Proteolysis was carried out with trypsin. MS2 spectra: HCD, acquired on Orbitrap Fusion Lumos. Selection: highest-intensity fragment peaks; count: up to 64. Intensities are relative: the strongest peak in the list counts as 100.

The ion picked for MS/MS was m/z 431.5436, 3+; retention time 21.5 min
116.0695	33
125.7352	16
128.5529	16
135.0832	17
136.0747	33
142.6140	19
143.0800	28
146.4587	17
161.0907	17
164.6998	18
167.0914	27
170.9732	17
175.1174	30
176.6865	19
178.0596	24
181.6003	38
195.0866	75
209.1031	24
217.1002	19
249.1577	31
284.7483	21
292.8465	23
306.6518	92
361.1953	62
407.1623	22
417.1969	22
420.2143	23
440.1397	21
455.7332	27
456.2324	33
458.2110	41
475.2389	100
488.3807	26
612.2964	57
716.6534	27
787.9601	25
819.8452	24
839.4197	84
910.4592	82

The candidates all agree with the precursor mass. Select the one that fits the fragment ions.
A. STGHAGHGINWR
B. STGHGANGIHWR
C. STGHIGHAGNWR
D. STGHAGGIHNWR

STGHAGGIHNWR, option D. How many b and y ions does each candidate match? 7 for A, 4 for B, 5 for C and 9 for D.

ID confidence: almost certain
Peak identities: 175.1174 [y1]; 361.1953 [y2]; 475.2389 [y3]; 612.2964 [y4]; 306.6518 [y4 2+]; 839.4197 [y7]; 420.2143 [y7 2+]; 910.4592 [y8]; 455.7332 [y8 2+]; 458.2110 [y3-NH3]; 161.0907 [a2]; 167.0914 [int(GH-CO)]; 195.0866 [int(GH)]; 209.1031 [int(HA)]